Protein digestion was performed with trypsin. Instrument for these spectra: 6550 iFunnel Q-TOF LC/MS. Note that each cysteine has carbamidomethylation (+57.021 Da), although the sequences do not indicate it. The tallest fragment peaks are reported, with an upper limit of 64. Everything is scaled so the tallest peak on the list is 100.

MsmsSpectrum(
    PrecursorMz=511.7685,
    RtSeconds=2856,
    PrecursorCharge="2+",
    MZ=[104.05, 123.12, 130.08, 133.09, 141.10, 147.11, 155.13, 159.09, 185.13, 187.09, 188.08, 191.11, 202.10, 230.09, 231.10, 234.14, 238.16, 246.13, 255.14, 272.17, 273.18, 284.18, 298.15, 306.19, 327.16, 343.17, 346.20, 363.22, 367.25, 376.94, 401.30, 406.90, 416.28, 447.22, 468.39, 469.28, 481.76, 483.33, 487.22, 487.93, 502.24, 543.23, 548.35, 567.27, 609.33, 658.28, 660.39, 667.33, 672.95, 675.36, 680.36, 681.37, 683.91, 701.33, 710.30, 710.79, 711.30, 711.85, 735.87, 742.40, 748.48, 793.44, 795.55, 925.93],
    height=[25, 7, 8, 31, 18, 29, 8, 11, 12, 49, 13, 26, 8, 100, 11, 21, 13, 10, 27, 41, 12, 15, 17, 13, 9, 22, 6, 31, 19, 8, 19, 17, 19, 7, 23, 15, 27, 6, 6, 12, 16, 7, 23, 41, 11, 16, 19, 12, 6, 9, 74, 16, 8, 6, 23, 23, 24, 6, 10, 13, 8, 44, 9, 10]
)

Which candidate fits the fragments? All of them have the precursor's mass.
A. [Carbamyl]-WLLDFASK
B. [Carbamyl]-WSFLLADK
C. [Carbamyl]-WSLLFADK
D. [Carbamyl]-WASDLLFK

A; [Carbamyl]-WLLDFASK. Matching the b and y ions to the spectrum gives 7 for A, 3 for B, 3 for C and 3 for D.

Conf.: probable, 90%
Assignments: b1+ (230.09), y6+ (680.36), y7+ (793.44), y5+ (567.27), y1+ (147.11), b2+ (343.17), y2+ (234.14), W immonium (159.09), a1+ (202.10), int(LDFA) (447.22)